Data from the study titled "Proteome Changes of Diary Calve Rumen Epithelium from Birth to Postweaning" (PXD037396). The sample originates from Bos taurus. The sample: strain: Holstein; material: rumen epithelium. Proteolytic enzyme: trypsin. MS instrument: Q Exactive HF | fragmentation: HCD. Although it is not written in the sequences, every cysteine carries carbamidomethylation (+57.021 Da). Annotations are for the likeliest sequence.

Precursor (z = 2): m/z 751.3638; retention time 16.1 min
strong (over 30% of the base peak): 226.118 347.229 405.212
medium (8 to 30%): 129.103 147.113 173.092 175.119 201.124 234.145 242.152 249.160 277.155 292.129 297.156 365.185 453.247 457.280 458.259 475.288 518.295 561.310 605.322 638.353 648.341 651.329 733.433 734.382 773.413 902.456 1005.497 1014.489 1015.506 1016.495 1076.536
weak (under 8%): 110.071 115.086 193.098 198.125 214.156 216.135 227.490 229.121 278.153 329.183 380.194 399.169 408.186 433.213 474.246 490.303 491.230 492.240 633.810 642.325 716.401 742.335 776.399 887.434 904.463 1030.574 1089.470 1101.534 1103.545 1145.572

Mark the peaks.
129.103 → y1-H2O
147.113 → y1
173.092 → a2
278.153 → y2
297.156 → APQ internal
365.185 → y3
380.194 → y7-NH3^2
408.186 → b4-H2O
561.310 → y5
642.325 → y12-H2O^2
648.341 → y6
651.329 → y12^2
776.399 → y7
887.434 → y8-NH3
904.463 → y8
1005.497 → y9
1076.536 → y10

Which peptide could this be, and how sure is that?
EAPQATQQSPVSMK
Conf.: 99%

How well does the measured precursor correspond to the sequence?
The expected m/z is 751.3694, making the error -7.5 ppm.

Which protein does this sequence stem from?
MYB binding protein 1a (MYBBP1A, E1BKX3), residues 1172 to 1185.

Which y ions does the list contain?
y1, y2, y3, y5, y6, y7, y8, y9, y10 and y12.